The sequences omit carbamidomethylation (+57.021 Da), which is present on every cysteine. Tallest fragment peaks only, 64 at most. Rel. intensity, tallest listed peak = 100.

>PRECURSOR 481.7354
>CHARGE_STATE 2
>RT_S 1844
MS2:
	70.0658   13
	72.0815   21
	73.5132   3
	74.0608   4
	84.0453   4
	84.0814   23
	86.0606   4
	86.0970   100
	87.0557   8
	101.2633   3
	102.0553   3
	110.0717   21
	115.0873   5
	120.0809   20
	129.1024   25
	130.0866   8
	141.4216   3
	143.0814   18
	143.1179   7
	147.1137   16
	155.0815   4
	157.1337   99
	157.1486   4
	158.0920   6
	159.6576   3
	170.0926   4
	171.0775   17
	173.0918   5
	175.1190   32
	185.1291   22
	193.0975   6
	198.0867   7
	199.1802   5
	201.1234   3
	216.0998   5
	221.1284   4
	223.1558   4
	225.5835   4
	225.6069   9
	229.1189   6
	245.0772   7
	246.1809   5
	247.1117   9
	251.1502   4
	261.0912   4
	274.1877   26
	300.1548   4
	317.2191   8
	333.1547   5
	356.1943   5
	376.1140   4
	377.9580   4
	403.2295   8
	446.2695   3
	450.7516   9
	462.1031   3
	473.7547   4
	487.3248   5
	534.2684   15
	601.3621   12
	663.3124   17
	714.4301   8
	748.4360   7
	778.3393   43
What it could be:
  ALDEMEVR: confident
Modifications: none
Mass error: +2.5 ppm
Matched intensity: 55%
Backbone bonds with an ion: 6 of 7
Species: Streptomyces peucetius
Measured neutral mass: 961.456 Da
Stretches of unproven order: A1-L2
Ion assignments:
mz,ion
86.10,immonium L/I
157.13,a2
778.34,y6
175.12,y1
274.19,y2
185.13,b2
72.08,immonium V
663.31,y5
534.27,y4
403.23,y3
245.08,DE internal
229.12,LD internal
158.09,y1-17
300.15,b3
261.09,EM internal
84.05,immonium E-18
376.11,DEM internal
102.06,immonium E
201.12,LD-28 internal

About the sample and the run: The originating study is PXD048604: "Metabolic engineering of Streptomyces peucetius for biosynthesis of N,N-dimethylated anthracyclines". Organism: Streptomyces peucetius subsp. caesius. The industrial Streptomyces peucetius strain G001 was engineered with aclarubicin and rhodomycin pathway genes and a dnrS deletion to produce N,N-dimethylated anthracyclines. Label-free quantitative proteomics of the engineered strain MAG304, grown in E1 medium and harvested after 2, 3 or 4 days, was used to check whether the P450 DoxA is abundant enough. Proteins were digested with trypsin. The instrument in this experiment was Q Exactive HF; ions were fragmented by HCD.